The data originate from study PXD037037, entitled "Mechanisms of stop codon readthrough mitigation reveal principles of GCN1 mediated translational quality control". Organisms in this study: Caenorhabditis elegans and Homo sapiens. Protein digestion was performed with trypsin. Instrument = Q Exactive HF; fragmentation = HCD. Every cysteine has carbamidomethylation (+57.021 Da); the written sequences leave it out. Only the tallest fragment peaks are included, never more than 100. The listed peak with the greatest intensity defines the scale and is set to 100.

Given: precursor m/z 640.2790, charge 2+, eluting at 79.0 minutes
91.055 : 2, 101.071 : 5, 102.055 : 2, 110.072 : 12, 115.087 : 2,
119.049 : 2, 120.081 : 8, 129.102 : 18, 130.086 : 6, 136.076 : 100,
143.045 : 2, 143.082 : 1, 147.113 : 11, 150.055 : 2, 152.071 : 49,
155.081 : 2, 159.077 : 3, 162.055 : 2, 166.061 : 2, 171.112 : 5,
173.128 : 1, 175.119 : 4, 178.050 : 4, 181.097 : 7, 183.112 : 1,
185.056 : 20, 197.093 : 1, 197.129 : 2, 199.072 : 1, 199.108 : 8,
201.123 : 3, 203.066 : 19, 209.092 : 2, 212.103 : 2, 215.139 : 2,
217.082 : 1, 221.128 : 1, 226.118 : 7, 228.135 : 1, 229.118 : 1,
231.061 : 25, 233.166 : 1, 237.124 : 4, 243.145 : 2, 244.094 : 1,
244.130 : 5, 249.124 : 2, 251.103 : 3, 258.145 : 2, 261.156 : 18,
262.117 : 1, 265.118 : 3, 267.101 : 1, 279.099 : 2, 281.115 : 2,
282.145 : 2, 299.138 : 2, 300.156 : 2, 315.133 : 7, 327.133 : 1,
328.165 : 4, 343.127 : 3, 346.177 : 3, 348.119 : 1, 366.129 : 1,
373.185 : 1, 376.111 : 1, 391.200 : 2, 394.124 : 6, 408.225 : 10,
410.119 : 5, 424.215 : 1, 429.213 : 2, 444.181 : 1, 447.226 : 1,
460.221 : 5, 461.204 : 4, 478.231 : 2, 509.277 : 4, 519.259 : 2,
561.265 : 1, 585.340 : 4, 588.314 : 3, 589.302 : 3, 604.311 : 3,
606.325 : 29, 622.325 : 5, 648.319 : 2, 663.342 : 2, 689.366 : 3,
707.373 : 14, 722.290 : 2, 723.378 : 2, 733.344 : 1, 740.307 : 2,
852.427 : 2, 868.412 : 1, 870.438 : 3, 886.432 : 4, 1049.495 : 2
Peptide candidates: none found
Precursor neutral mass: 1278.543 Da